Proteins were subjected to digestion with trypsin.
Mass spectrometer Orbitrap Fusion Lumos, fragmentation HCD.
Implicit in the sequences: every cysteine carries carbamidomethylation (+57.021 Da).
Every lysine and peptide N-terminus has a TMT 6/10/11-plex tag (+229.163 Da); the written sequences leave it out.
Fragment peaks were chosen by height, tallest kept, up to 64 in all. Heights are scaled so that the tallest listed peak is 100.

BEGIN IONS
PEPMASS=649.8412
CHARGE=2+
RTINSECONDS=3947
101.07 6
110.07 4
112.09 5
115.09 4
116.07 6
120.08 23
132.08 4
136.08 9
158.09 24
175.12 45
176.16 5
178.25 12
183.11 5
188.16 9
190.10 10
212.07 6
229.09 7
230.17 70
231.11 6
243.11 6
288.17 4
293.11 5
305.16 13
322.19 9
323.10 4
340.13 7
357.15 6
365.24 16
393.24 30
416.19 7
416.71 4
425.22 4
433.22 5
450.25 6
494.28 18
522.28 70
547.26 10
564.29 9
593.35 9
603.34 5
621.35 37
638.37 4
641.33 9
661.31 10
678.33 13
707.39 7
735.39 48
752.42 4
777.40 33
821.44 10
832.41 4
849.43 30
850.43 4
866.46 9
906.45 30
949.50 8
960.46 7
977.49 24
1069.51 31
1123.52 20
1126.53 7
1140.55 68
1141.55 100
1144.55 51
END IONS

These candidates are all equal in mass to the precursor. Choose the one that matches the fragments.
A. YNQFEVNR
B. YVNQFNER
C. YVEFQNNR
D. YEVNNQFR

Answer: D
A count of matched b and y ions gives 3 for A, 3 for B, 5 for C and 13 for D.

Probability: 0.99
Ions assigned: 522.28 is b2, 230.17 is whole tag, 735.39 is b4, 175.12 is y1, 621.35 is b3, 777.40 is y6, 393.24 is b1, 906.45 is y7, 849.43 is b5, 158.09 is y1-NH3, 977.49 is b6, 120.08 is immonium F, 494.28 is a2, 365.24 is a1, 305.16 is y2-NH3, 678.33 is y5, 547.26 is y4-NH3, 661.31 is y5-NH3, 821.44 is a5, 136.08 is immonium Y, 322.19 is y2, 564.29 is y4, 641.33 is precursor-NH3^2, 593.35 is a3, 949.50 is a6, 229.09 is internal NN, 707.39 is a4, 960.46 is b6-NH3, 450.25 is y3, 243.11 is internal NQ, 357.15 is internal NNQ, 101.07 is immonium Q, 603.34 is b3-H2O, 433.22 is y3-NH3, 112.09 is immonium R-NH3, 832.41 is b5-NH3